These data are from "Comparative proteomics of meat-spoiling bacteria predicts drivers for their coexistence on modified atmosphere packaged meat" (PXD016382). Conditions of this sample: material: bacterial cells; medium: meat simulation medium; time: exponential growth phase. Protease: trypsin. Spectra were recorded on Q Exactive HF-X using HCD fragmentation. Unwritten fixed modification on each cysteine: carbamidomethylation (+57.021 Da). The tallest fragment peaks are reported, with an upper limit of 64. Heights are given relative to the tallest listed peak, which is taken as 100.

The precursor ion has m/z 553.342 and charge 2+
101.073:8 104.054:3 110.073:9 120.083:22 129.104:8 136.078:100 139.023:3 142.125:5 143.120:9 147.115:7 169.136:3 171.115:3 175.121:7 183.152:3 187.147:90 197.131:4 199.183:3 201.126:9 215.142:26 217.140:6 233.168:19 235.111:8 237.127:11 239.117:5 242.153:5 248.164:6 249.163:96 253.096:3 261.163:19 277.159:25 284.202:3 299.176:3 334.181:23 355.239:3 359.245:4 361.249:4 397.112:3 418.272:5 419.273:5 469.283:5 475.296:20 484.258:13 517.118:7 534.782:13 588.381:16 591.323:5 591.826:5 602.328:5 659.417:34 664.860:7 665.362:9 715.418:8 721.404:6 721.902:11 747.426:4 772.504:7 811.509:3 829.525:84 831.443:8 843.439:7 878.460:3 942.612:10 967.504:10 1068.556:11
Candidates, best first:
- YLGLALGGLTK: 0.99
PTMs: none
Calculated monoisotopic mass: 1104.6543 Da
Cleavages seen: 10 of 10
Precursor neutral mass: 1104.669 Da
Order not fixed by the main ion series: none
What each peak is:
immonium Y	136.078
a2	249.163
y9	829.525
y7	659.417
b2	277.159
b3	334.181
y5	475.296
y6	588.381
y10	942.612
internal LG-CO	143.120
y1-H2O	129.104
y1	147.115
y8	772.504
y2	248.164
y4	418.272
internal GLA	242.153
y3	361.249
internal LG	171.115
y9-H2O	811.509
internal LGL	284.202
internal LGLA	355.239
internal ALGG	299.176
Probably mixed in: TIIFITHDLNEALR, 3+, precursor 552.65. Ions: y1 175.121, b2 215.142, y3 359.245, y6 715.418, y8 967.504, y9 1068.556